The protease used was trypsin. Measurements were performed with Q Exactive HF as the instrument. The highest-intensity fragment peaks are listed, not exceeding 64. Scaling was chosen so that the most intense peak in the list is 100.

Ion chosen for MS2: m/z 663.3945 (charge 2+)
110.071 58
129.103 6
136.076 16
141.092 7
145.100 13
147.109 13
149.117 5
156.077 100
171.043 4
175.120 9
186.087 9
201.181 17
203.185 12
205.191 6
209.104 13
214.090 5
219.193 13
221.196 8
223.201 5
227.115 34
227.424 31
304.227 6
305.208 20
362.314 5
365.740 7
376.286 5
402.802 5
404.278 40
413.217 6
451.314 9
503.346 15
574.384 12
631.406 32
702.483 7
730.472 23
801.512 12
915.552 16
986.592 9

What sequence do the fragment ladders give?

Given a precursor m/z of 663.3945 and a charge of 2+, the neutral mass equals 1324.774 Da.

b series, read from the N-terminus, beginning at a proton (1.007):
b1 404.278: +403.271 = V with the terminal +304.21
b2 503.346: +99.068 = V
b3 574.384: +71.038 = A
b4 631.406: +57.022 = G
b5 730.472: +99.066 = V
b6 801.512: +71.040 = A
b7 915.552: +114.040 = N
b8 986.592: +71.040 = A
From: last b ion; to: whole peptide (MH+ - H2O); difference: 321.18 = an open gap

Sequence with mass gaps: (itraq8)-VVAGVANA<321.18>.

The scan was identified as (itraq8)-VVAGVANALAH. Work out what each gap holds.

- LAH: calculated 321.180, observed 321.18
Total: 1324.777 Da calculated, 1324.774 Da from the precursor.

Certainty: 99%
Assigned peaks: 110.071 (immonium H), 156.077 (y1), 186.087 (AN internal), 209.104 (y2-H2O), 227.115 (y2), 376.286 (a1), 404.278 (b1), 503.346 (b2), 574.384 (b3), 631.406 (b4), 702.483 (a5), 730.472 (b5), 801.512 (b6), 915.552 (b7), 986.592 (b8)